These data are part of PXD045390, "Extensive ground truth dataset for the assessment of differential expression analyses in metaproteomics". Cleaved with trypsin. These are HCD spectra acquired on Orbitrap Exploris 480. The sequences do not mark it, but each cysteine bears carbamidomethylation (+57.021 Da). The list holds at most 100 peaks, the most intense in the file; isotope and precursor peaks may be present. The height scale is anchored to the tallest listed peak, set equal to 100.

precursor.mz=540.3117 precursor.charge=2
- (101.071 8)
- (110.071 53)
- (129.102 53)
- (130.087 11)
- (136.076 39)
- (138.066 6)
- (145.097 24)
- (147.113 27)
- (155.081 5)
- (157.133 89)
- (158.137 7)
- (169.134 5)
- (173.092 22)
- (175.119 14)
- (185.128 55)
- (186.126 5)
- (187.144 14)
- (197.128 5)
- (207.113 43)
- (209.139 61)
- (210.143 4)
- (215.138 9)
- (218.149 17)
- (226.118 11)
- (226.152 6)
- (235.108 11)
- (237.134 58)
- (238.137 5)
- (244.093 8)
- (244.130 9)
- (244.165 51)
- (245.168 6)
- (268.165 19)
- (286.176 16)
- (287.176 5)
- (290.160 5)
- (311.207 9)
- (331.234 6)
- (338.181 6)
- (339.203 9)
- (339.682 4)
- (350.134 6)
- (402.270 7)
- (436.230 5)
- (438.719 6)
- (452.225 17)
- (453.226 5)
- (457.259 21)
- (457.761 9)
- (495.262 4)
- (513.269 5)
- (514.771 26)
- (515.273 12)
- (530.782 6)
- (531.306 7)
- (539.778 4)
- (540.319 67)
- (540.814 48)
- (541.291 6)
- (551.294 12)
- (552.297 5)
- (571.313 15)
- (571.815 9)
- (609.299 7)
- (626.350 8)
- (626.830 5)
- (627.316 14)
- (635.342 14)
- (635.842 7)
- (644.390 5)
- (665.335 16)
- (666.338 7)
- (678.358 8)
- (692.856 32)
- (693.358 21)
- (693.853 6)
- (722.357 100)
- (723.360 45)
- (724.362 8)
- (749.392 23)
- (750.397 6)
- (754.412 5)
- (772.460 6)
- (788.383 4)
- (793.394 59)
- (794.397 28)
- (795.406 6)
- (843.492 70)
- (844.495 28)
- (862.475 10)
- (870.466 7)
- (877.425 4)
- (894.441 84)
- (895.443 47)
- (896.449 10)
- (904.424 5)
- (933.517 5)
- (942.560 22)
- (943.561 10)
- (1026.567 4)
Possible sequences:
1) HVAQIEALAK - 99%
Formula: C48H82N14O14 | Calculated mass: 1078.6135 Da | Precursor error: -4.3 ppm | Intensity explained: 28% | Bonds covered: 8 of 9
Peak identities: y1 147.11, y2 218.15, y3 331.23, y4 402.27, y6 644.39, y7 772.46, y8 843.49, y9 942.56, b2 237.13, b4 436.23, b6 678.36, b6^2 339.68, b7 749.39, b8 862.48, b9 933.52, y1-18 129.10, y1-17 130.09, b3-18 290.16, a2 209.14, immonium Q 101.07, immonium H 110.07, a2 13C 210.14, b2 13C 238.14, b7 13C 750.40, y8 13C 844.50, y9 13C 943.56